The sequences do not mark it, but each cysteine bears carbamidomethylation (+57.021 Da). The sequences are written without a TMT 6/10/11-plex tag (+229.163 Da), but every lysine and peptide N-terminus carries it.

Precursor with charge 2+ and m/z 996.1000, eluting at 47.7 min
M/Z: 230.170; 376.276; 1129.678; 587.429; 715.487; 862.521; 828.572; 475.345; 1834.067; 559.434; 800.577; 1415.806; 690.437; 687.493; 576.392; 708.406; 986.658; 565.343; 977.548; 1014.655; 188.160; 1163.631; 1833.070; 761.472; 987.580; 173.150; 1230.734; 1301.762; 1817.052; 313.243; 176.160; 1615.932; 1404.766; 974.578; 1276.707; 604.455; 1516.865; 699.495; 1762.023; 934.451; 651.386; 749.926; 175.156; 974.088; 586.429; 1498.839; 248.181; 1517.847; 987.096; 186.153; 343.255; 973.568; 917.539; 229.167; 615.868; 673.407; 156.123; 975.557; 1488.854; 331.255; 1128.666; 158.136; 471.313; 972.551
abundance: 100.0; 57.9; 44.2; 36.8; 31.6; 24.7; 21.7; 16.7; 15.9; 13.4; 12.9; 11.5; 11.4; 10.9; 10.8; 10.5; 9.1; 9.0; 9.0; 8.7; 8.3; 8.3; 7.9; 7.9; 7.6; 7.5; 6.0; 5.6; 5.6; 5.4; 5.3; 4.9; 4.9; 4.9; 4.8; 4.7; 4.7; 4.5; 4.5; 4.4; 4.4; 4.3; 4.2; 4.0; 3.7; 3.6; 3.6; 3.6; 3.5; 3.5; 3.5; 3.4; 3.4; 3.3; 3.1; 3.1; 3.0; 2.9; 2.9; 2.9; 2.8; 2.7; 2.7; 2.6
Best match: KQLWDTANTVK (confidence 0.99)
Modified residues: only the fixed ones
Molecular formula: C82[13C]12H154N19[15N]3O24
Theoretical neutral mass: 1990.1820 Da
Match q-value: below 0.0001
Species: Mus musculus
Observed mass: 1990.185 Da
Order not shown by the fragments: none
Fragment annotation: 230.170 tag ion; 376.276 y1; 475.345 y2; 559.434 a1; 565.343 b5++; 576.392 y3; 587.429 b1; 615.868 b6++; 651.386 b7++; 673.407 y4-NH3; 687.493 a2; 690.437 y4; 708.406 b8++; 715.487 b2; 749.926 b9-H2O++; 761.472 y5; 800.577 a3; 828.572 b3; 862.521 y6; 977.548 y7; 986.658 a4; 987.096 parent-H2O++; 987.580 parent-NH3++; 1014.655 b4; 1129.678 b5; 1163.631 y8; 1230.734 b6; 1276.707 y9; 1301.762 b7; 1404.766 y10; 1415.806 b8; 1488.854 a9; 1498.839 b9-H2O; 1516.865 b9; 1615.932 b10

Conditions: Derived from Mus musculus. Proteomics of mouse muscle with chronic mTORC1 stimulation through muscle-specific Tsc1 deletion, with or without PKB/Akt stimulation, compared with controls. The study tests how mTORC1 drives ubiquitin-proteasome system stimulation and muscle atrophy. The peptides result from digestion with trypsin. Instrument | Q Exactive HF.